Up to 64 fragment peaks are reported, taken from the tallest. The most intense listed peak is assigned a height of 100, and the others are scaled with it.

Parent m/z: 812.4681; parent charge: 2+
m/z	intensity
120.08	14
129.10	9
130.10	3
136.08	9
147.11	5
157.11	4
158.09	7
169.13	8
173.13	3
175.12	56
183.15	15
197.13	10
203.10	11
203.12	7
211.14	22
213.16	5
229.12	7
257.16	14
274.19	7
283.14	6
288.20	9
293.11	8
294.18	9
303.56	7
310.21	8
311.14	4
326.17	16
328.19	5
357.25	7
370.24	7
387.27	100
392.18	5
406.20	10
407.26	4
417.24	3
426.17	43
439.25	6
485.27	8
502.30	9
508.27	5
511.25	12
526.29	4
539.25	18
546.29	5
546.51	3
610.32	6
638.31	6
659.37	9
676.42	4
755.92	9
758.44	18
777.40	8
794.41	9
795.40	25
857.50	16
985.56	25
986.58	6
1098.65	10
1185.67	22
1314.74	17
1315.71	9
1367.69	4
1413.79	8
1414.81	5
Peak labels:
175.12 y1 +R
288.20 y2 +L
417.24 y3 +E
546.29 y4 +E
659.37 y5 +L
758.44 y6 +V
857.50 y7 +V
985.56 y8 +Q
1098.65 y9 +I
1185.67 y10 +S
1314.74 y11 +E
1413.79 y12 +V
755.92 y13^2+ +P
211.14 b2 +LP
310.21 b3 +V
439.25 b4 +E
526.29 b5 +S
157.11 y1-H2O
158.09 y1-NH3
508.27 b5-H2O
183.15 a2
326.17 internal PVE
Top candidate: LPVESIQVVLEELR
Probability correct: 0.99
PTMs: none
Monoisotopic mass: 1622.9243 Da
Mass error: -1.6 ppm
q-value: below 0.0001
Protein match: Vacuolar protein-sorting-associated protein 25 (VPS25, Q5E9A6)
Location: 69-82
Neutral mass: 1622.922 Da
Residues the ladder does not order: none

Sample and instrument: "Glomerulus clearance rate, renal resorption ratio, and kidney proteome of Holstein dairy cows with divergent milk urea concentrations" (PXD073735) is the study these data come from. Sample organism: Bos taurus. The sample: strain: German Holstein; material: kidney cortex and medulla; medium: total mixed ration, 15% crude protein. Digestion was done with trypsin. Tandem mass spectra were obtained on Q Exactive HF.